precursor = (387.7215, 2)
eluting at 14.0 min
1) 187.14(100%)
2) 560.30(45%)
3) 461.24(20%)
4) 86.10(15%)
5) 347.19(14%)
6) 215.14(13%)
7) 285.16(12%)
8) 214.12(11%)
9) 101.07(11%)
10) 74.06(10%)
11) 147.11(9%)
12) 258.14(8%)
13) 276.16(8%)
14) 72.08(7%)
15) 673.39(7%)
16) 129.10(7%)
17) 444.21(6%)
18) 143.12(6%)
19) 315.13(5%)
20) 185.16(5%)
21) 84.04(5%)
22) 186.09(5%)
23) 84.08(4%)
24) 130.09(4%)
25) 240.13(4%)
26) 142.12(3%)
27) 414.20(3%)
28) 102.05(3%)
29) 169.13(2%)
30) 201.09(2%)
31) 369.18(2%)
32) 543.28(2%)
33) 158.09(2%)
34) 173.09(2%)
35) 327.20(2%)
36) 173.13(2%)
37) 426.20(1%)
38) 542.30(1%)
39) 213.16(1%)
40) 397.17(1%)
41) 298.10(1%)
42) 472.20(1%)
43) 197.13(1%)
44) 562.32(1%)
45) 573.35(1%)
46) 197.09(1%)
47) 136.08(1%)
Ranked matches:
1. TLVNAEK - high, 99%
Modifications: none | Calculated mass: 773.4283 Da | Precursor error: +0.2 ppm | Matched intensity: 90% | Backbone bonds with an ion: 6 of 6 | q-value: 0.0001 | Species: Toxoplasma gondii | Observed mass: 773.428 Da | Order not fixed by the main ion series: none
Marked peaks: 72.08 (Imm-V), 74.06 (a1), 84.04 (Imm-E-H2O), 84.08 (Imm-K-NH3), 86.10 (Imm-L/I), 102.05 (Imm-E), 129.10 (y1-H2O), 130.09 (y1-NH3), 147.11 (y1), 158.09 (internal NA-CO), 173.09 (internal AE-CO), 185.16 (internal LV-CO), 186.09 (internal NA), 187.14 (a2), 197.13 (b2-H2O), 201.09 (internal AE), 213.16 (internal LV), 214.12 (internal VN), 215.14 (b2), 258.14 (y2-H2O), 276.16 (y2), 285.16 (internal VNA), 315.13 (internal NAE), 327.20 (internal LVN), 347.19 (y3), 414.20 (internal VNAE), 444.21 (y4-NH3), 461.24 (y4), 542.30 (y5-H2O), 543.28 (y5-NH3), 560.30 (y5), 673.39 (y6)

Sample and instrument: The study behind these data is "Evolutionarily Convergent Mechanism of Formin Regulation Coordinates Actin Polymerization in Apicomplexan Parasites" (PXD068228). The sample under study is from Toxoplasma gondii ME49. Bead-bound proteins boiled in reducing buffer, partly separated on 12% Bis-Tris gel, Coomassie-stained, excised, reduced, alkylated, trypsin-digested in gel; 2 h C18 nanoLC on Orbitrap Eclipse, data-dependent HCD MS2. The sample: strain: ME49; extract: in-gel tryptic digest. The protease here was trypsin. The instrument used was Orbitrap Eclipse.